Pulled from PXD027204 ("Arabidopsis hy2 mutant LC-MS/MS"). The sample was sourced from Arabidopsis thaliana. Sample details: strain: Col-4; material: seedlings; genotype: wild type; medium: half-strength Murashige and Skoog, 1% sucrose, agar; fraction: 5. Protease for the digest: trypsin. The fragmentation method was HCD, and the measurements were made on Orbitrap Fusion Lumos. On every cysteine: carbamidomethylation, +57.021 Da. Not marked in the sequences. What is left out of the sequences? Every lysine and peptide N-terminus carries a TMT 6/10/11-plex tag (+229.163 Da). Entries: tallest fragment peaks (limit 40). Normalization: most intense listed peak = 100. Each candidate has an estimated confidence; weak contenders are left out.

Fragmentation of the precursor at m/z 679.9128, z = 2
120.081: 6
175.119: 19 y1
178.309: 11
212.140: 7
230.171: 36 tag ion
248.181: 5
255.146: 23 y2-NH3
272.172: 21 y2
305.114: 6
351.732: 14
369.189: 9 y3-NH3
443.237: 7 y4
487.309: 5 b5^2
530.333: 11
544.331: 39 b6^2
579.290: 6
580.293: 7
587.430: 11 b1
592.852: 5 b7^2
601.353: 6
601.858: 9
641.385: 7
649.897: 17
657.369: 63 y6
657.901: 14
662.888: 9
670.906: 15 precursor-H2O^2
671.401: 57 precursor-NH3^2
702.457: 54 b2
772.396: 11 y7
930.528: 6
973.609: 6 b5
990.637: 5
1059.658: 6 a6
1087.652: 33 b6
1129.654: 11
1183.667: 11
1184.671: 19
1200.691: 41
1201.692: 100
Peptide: KDITGNPR [very high, 99%]
Modified residues: only the fixed ones
Molecular formula: C53[13C]8H105N15[15N]2O17
Calculated mass: 1357.8083 Da
Precursor mass error: +2.0 ppm
Cleavages seen: 6 of 7